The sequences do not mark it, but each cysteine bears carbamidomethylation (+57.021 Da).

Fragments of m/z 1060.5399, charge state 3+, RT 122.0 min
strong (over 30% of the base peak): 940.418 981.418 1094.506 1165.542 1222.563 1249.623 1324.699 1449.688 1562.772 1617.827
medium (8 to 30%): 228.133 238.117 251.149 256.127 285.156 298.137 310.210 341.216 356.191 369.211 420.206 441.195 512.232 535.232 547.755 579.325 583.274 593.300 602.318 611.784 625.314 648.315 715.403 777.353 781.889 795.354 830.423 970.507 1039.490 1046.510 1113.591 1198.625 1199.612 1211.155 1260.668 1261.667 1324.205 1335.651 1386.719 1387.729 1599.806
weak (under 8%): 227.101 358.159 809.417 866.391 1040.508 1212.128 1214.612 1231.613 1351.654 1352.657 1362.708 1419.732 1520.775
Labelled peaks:
int. NI	228.133
int. PTG-H2O	238.117
b2	251.149
int. PTG	256.127
int. GLN	285.156
int. PLV	310.210
int. LNI	341.216
int. AGLN	356.191
int. ELD	358.159
int. IPTG	369.211
y4	420.206
y5	535.232
b10^2	547.755
b11^2	583.274
b5	593.300
int. PLVYE	602.318
b12^2	611.784
y11^2	625.314
y6	648.315
int. PLVYEL	715.403
y7	777.353
b15^2	781.889
b7	795.354
y15^2	809.417
b16^2	830.423
b8	866.391
y8	940.418
y18-H2O^2	970.507
b9	981.418
y9	1039.490
b10	1094.506
b11	1165.542
b12	1222.563
y11-H2O	1231.613
y11	1249.623
b13	1335.651
y12	1362.708
y13	1419.732
b14	1449.688
y14	1520.775
b15	1562.772
y15-H2O	1599.806
y15	1617.827
Proposed sequence: HLDNISDADIAGLNIPTGIPLVYELDSEGK (confidence 99%)
Modifications: none; Elemental formula: C140H223N35O49; Theoretical neutral mass: 3178.6034 Da; Mass error: -1.7 ppm; Measured neutral mass: 3178.598 Da; Order taken from the database: H1-L2, D3-I5, S6-D7, P20-L21, S27-K30

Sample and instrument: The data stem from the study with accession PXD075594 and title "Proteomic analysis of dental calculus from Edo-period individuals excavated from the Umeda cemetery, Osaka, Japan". Calculus (<10 mg) decalcified with EDTA (Tryps-IN protocol); EDTA supernatant and washed pellet fractions digested with trypsin and Lys-C, C18 StageTip cleanup; LC-MS/MS on Orbitrap Q Exactive Plus. Experimental condition: organism: Homo sapiens; material: dental calculus (archaeological). Proteolysis was carried out with trypsin. The fragmentation method was HCD, and the measurements were made on Q Exactive Plus.